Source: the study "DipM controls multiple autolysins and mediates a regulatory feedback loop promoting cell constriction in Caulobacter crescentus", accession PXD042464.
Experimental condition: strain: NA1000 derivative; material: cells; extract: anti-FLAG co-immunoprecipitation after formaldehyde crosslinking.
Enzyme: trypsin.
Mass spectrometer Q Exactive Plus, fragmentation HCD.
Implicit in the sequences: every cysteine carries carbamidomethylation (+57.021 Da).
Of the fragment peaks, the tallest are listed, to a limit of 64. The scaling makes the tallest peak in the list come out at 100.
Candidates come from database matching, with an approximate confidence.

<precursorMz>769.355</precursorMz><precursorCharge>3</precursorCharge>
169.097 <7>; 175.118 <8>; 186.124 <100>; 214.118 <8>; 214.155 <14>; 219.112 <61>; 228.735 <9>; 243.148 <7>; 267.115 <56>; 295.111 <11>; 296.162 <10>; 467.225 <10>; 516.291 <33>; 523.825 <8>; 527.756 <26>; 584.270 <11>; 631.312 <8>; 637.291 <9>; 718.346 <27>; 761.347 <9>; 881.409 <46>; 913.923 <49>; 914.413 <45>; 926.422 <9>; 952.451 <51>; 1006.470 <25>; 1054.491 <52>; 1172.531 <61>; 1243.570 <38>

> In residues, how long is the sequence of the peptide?
20 residues.

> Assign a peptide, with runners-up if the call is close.
YMGKPDENKAGYAYSDINNR [99%]

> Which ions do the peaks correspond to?
y1 175.118
internal GK 186.124
a2 267.115
b2 295.111
y4 516.291
internal PDENK 584.270
y5 631.312
y6 718.346
y7 881.409
y16^2+ 913.923
y8 952.451
y18^2+ 1006.470
y10 1172.531
y11 1243.570

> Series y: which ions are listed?
y1, y4, y5, y6, y7, y8, y10, y11, y16 and y18.